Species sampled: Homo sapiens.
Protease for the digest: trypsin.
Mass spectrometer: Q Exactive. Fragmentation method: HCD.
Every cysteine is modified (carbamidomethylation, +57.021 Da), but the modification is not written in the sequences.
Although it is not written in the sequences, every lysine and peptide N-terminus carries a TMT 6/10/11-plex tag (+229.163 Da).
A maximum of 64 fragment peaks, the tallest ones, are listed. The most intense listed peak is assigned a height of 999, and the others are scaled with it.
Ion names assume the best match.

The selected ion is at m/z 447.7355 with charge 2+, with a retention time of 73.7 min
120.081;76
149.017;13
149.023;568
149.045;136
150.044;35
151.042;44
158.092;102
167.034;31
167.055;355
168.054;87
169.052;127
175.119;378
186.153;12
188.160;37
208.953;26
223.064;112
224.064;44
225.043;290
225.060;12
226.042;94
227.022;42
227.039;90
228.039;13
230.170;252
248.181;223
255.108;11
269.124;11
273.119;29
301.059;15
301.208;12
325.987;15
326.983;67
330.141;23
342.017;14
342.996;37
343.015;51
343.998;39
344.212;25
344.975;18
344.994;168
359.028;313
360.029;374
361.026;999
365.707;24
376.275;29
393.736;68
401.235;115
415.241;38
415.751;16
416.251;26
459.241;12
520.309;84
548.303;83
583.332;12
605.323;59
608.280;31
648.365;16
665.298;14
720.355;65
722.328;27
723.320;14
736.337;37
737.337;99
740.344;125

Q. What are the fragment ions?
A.
175.119 → y1
608.280 → y6
344.212 → b2
401.235 → b3
548.303 → b4
605.323 → b5
720.355 → b6
158.092 → y1-NH3
273.119 → y2-NH3
330.141 → y3-NH3
520.309 → a4
120.081 → imm. F
230.170 → whole tag

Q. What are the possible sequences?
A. GGGFGDR, 0.99

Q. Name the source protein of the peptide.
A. Probable ATP-dependent RNA helicase DDX17 (DDX17, Q92841), residues 82 to 88.

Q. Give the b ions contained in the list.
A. b2, b3, b4, b5 and b6.